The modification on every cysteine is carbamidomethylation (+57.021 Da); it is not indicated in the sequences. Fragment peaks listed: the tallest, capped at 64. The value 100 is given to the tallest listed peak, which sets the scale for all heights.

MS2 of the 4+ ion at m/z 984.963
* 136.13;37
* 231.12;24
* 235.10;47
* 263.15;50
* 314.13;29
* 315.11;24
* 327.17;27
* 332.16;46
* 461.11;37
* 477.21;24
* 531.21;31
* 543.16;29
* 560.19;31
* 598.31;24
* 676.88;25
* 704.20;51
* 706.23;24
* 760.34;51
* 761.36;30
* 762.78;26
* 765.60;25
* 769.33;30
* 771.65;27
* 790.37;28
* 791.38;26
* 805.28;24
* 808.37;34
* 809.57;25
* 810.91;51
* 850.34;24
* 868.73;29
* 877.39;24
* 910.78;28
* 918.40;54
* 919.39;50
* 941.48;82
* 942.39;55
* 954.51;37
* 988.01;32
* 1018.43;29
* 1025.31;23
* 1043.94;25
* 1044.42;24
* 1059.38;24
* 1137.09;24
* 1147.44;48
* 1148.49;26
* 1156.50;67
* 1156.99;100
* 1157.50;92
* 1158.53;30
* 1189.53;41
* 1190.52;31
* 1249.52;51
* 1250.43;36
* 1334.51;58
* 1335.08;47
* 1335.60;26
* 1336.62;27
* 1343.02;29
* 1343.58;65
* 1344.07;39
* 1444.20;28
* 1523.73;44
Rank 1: VYCNGEVVMTVGSTQPEIHVDVWSGNHPYFTGTQK (prob. 0.90)
Modifications: only the fixed ones
Molecular formula: C174H258N46O55S2
Matched intensity: 29%
Source protein: Large ribosomal subunit protein bL31 (rpmE, Q110D6)
Position in protein: 16-50
Organism: Trichodesmium erythraeum
Observed mass: 3935.823 Da
Order not fixed by the main ion series: V1-Y2, C3-V11, G12-Q15, P16-E17, I18-H19, V20-W23, G25-H27, P28-K35
Identified fragments: 136.13: immonium Y; 235.10: a2; 263.15: b2; 706.23: b6-NH3; 771.65: y20^3+; 805.28: b7-NH3; 918.40: y16^2+; 941.48: y8; 942.39: y8 M+1; 1043.94: y18^2+; 1156.99: y20^2+; 1249.52: y11; 1250.43: y11 M+1; 1336.62: y12; 1343.58: y24^2+

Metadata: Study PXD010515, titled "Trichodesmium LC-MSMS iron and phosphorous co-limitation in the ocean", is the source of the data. Source organism: Trichodesmium erythraeum IMS101. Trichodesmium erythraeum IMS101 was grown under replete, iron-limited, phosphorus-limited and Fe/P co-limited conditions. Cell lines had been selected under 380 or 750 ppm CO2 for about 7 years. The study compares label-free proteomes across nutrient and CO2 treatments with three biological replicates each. enzyme=trypsin. Source instrument: Orbitrap Fusion. The fragment scans are low resolution (about ±0.5 m/z).